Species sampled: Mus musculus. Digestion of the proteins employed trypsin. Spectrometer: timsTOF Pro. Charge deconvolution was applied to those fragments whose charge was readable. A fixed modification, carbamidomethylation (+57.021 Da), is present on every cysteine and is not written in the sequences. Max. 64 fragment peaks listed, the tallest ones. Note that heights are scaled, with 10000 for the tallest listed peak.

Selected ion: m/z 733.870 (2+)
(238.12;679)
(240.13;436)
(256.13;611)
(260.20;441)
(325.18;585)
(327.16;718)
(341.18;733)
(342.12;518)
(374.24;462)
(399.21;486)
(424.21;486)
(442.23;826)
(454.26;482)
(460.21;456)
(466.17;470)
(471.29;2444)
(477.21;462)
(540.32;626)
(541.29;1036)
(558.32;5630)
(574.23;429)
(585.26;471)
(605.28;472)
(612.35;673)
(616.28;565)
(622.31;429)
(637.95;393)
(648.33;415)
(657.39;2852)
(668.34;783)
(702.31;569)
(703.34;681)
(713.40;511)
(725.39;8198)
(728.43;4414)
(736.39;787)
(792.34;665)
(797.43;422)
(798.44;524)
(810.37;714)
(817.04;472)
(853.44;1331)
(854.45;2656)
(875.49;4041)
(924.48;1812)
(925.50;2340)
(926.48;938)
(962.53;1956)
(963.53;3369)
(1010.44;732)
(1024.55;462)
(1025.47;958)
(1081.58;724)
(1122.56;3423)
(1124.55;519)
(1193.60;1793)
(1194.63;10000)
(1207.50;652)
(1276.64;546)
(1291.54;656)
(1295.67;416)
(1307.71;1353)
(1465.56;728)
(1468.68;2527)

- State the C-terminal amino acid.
  That is lysine (K).

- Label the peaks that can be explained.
  - b3-H2O, 256.13
- b4-H2O, 327.16
- y3, 374.24
- y4-NH3, 454.26
- y4, 471.29
- y5-H2O, 540.32
- y5-NH3, 541.29
- y5, 558.32
- b6-H2O, 574.23
- y6, 657.39
- y7, 728.43
- b8-H2O, 792.34
- y8, 875.49
- y9, 962.53
- y10, 1122.56
- y11, 1193.60
- y12-H2O, 1276.64

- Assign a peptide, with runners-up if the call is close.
  ATTACSFAVSPNLK, probability 99%

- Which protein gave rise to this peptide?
  Succinyl-CoA:3-ketoacid coenzyme A transferase 2A, mitochondrial (Oxct2a, Q9JJN4), residues 498 to 511; number of other genes with the same peptide: 1.

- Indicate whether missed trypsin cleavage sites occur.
  The peptide contains none.

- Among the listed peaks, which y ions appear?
  y3, y4, y5, y6, y7, y8, y9, y10 and y11.

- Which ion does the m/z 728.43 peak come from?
  The signal at m/z 728.43 corresponds to y7, namely the last 7 residues (AVSPNLK), charge 1+.